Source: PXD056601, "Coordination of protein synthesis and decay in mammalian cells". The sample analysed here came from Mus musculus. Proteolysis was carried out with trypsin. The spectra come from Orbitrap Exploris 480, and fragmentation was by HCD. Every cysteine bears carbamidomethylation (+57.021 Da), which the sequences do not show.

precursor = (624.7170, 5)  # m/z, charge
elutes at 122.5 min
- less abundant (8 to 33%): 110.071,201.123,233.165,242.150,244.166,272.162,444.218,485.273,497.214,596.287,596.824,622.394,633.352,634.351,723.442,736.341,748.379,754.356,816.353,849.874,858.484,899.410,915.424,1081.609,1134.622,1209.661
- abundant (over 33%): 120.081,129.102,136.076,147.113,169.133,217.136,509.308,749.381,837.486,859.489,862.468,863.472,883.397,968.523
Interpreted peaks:
m/z 110.071: immonium H
m/z 120.081: immonium F
m/z 129.102: y1-H2O
m/z 147.113: y1
m/z 217.136: a2
m/z 242.150: internal IQ
m/z 497.214: b4
m/z 509.308: y4
m/z 596.287: b5
m/z 596.824: y10-NH3++
m/z 622.394: y5
m/z 723.442: y6
m/z 736.341: b7-H2O
m/z 754.356: b7
m/z 837.486: y7
m/z 849.874: b15++
m/z 883.397: b8
m/z 899.410: b16++
m/z 968.523: y8
m/z 1081.609: y9
m/z 1209.661: y10
Peptide call: LMDHVGTEPSMKEDQVIQLMNTIFSKK [confident]
Chemical formula: C135H223N35O43S3 | Monoisotopic mass: 3118.5501 Da | Mass error: -0.5 ppm | Explained intensity: 58% | Bond coverage: 14 of 26 | From protein: Dolichyl-diphosphooligosaccharide--protein glycosyltransferase subunit 2 (Rpn2, Q9DBG6) | Measured neutral mass: 3118.549 Da | Residues the ladder does not order: L1-H4, G6-T7, P9-Q15, F24-K26